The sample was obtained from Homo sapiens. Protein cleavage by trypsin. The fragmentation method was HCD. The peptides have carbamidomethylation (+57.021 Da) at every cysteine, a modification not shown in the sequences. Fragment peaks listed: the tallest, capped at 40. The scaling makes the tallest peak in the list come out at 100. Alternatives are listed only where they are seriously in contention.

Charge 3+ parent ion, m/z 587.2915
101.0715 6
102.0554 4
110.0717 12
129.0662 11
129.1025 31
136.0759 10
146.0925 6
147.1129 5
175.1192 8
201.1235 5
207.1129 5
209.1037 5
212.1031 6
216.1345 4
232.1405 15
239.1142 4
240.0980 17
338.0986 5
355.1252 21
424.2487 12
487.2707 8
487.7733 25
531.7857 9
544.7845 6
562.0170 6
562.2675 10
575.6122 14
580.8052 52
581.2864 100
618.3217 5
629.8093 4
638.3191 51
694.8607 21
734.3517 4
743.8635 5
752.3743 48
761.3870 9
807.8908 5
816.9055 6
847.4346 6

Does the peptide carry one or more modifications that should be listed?
Modifications to report: none.

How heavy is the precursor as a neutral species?
Subtract 1.00728 from the m/z and multiply the result by 3: 1758.853 Da.

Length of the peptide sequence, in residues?
Its length is 15 residues.

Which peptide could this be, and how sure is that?
QQDLDGELRSEKEGR [99%]

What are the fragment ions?
parent-H2O(3+) = 581.2864; y10(2+) = 580.8052; y11(2+) = 638.3191; y13(2+) = 752.3743; y8(2+) = 487.7733; b3-NH3 = 355.1252; y12(2+) = 694.8607; b2-NH3 = 240.0980; y2 = 232.1405; y1 = 175.1192; a1 = 101.0715; y14-NH3(2+) = 807.8908; y5 = 618.3217; y13-NH3(2+) = 743.8635; immonium E = 102.0554; y11-NH3(2+) = 629.8093; b2-H2O = 239.1142

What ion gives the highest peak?
m/z 581.2864 = parent-H2O(3+); the whole peptide after loss of water.

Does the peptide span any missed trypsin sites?
2 found, after R9 and K12.